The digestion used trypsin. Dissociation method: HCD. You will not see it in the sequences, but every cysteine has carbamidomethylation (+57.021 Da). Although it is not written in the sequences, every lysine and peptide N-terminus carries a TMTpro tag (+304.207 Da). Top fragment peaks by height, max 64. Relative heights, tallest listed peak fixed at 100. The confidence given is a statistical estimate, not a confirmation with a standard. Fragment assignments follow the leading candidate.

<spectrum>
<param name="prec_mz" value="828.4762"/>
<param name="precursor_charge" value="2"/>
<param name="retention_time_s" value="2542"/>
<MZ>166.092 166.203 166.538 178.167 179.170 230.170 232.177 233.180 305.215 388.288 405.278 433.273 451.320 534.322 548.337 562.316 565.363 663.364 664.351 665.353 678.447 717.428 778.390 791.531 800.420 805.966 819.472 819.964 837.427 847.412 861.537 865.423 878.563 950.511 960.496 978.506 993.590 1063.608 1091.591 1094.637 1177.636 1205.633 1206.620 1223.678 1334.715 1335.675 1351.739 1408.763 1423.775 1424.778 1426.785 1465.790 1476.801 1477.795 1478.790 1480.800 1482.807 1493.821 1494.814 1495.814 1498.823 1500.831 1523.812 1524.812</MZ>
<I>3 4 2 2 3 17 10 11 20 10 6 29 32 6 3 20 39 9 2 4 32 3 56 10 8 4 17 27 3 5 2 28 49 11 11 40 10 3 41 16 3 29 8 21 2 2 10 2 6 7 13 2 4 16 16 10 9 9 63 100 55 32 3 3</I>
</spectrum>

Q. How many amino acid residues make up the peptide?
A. It has 9 residues.

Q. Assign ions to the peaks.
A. 451.320 (y1); 565.363 (y2); 678.447 (y3); 791.531 (y4); 878.563 (y5); 993.590 (y6); 1094.637 (y7); 1223.678 (y8); 433.273 (b1); 562.316 (b2); 663.364 (b3); 778.390 (b4); 865.423 (b5); 978.506 (b6); 1091.591 (b7); 1205.633 (b8); 548.337 (y2-NH3); 861.537 (y5-NH3); 847.412 (b5-H2O); 960.496 (b6-H2O); 405.278 (a1); 534.322 (a2); 837.427 (a5); 950.511 (a6); 1177.636 (a8); 819.472 (p-H2O 2+); 819.964 (p-NH3 2+); 305.215 (intact tag)

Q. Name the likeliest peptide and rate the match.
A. QETDSLLNK
Confidence: 0.99

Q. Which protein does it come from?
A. Spermine synthase (Sms, P97355), residues 84 to 92.

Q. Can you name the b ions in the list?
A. b1, b2, b3, b4, b5, b6, b7 and b8.

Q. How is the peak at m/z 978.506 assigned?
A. Identity of m/z 978.506: b6 - the first 6 residues (QETDSL), charge 1+.

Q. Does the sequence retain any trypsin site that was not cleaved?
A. No site was missed.